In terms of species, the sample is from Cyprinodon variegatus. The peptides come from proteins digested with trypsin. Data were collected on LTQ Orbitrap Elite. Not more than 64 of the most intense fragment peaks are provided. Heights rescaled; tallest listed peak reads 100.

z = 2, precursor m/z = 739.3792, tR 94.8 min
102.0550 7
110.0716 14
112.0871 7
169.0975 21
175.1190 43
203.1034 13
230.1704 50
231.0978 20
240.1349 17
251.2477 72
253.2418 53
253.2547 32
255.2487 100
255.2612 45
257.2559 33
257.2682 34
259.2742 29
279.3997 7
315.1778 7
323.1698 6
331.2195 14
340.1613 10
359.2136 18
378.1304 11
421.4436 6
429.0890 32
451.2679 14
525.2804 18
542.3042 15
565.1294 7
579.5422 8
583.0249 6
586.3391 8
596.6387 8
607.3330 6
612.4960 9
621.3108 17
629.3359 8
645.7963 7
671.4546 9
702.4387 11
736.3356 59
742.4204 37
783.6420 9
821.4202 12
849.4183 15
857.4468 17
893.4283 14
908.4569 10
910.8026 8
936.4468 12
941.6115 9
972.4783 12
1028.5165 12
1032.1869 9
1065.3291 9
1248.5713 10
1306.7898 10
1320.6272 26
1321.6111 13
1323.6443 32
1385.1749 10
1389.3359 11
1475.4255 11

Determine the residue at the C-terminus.
Arginine (R).

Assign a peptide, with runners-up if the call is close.
[TMT6plex]-EFDDLSPAAQR [confident, 99%]

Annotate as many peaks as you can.
immonium E 102.0550
immonium R-NH3 112.0871
y(1) 175.1190
cleaved tag 230.1704
internal PAA 240.1349
a(1) 331.2195
b(1) 359.2136
internal FDD 378.1304
y(5)-NH3 525.2804
y(5) 542.3042
b(3) 621.3108
y(6) 629.3359
b(4) 736.3356
y(7) 742.4204
a(5) 821.4202
b(5) 849.4183
y(8) 857.4468
a(6) 908.4569
b(6) 936.4468
y(9) 972.4783

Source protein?
Calcium-transporting ATPase (A0A3Q2G8D6), residues 656 to 666; it is shared, with other genes numbering 1.

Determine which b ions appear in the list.
b1, b3, b4, b5 and b6.